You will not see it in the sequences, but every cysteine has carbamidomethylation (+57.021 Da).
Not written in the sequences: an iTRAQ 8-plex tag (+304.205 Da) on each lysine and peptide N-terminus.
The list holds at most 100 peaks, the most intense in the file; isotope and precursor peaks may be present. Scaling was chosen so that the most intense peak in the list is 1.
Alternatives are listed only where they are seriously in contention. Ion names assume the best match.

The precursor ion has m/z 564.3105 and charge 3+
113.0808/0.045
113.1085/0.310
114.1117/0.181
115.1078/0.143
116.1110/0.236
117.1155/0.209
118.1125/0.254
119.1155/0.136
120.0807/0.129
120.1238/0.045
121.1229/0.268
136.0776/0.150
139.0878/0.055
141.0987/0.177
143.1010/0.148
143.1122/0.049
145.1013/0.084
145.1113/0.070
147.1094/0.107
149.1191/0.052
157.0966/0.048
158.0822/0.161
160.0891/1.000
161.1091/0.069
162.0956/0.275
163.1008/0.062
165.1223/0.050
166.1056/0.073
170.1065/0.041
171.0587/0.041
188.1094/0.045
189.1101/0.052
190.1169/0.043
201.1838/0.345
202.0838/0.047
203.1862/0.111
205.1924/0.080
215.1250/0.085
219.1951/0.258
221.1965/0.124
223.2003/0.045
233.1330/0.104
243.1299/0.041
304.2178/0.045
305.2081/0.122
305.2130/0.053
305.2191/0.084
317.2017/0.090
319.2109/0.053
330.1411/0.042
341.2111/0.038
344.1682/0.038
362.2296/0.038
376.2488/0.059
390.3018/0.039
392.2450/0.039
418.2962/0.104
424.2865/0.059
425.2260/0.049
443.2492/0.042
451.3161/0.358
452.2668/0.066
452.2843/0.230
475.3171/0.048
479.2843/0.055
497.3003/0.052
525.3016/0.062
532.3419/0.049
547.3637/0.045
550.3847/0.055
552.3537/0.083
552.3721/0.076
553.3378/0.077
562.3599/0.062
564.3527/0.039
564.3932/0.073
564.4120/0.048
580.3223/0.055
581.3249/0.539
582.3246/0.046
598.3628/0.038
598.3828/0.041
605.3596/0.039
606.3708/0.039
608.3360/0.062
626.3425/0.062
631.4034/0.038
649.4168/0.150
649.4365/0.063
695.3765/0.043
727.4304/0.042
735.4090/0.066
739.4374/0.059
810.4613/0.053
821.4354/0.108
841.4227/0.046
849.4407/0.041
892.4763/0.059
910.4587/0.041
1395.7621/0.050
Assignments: 451.3161 is y_1 +K, 552.3721 is y_2 +T, 649.4168 is y_3 +P, 452.2843 is b_1 +F, 581.3249 is b_2 +E, 841.4227 is b_4 +PY, 631.4034 is y_3-H2O, 910.4587 is b_5-H2O, 424.2865 is a_1, 553.3378 is a_2, 136.0776 is immonium Y, 305.2130 is intact tag, 113.1085 is reporter, 114.1117 is reporter, 115.1078 is reporter, 116.1110 is reporter, 117.1155 is reporter, 118.1125 is reporter, 119.1155 is reporter, 121.1229 is reporter, 582.3246 is b_2 isotope
Call: FEPYSNPTK
Posterior probability: 0.99
Chemical formula: C64[13C]14H119N17[15N]2O22 | Theoretical neutral mass: 1689.9187 Da | Precursor mass error: -5.4 ppm | Share of listed intensity explained: 35% | Bond coverage: 6 of 8 | Residues the ladder does not order: P3-Y4, S5-N6

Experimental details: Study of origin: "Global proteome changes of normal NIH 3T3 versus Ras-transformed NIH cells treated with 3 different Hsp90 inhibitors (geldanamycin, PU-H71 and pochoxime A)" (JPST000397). The sample originates from Mus musculus. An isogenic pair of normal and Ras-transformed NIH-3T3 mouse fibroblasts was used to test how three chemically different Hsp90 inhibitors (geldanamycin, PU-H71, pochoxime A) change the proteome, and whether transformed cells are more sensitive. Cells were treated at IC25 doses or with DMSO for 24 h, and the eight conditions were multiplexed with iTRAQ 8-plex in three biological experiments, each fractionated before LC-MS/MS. Cell pellets after 24 h inhibitor or DMSO treatment; tryptic digestion, iTRAQ 8-plex labelling, peptide fractionation, LC-MS/MS on TripleTOF 5600, quantification with ProteinPilot. Experimental condition: material: cultured fibroblast cells; time: 24 h treatment; medium: DMEM with 10% fetal bovine serum; mixed in run: normal NIH-3T3 and Ras-transformed NIH-3T3 cells treated with vehicle (DMSO), geldanamycin, PU-H71 or pochoxime A. Digested with trypsin. Data were collected on TripleTOF 5600.